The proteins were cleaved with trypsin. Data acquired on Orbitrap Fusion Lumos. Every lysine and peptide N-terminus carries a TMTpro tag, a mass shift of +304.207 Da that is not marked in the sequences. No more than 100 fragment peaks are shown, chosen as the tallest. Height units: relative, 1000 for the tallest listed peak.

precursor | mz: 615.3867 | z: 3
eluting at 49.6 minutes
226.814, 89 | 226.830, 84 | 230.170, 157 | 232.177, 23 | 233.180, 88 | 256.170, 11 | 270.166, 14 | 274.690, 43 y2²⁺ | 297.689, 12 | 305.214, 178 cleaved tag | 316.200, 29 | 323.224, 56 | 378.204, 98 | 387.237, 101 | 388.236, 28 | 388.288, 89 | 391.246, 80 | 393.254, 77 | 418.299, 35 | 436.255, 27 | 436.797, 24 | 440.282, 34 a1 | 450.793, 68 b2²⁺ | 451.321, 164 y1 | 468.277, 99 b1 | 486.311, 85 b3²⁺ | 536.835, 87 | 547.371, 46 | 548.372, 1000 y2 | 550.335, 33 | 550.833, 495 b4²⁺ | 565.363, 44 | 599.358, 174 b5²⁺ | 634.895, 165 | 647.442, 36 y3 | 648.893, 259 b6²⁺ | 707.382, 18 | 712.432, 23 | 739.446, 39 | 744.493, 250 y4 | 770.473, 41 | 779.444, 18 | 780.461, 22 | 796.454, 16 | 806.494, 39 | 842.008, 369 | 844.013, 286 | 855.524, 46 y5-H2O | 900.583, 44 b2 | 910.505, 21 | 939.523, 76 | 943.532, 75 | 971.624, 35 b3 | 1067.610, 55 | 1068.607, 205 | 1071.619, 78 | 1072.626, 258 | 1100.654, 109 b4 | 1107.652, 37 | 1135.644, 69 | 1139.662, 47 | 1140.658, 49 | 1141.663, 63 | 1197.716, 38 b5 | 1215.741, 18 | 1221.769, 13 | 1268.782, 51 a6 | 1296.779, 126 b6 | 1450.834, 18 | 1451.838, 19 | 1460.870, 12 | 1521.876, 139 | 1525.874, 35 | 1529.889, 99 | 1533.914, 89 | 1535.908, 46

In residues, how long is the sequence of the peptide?
Residues: 8.

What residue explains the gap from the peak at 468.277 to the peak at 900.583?
The separation is 432.306, consistent with lysine (K) with a TMTpro tag at residue mass 432.302.

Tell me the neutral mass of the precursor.
The expression (m/z − 1.00728) × 3 evaluates to 1843.138 Da.

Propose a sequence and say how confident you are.
YKAEPVPK
ID confidence: 99%

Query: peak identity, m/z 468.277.
That's b1 at m/z 468.277, in other words the first residue (Y), charge 1+.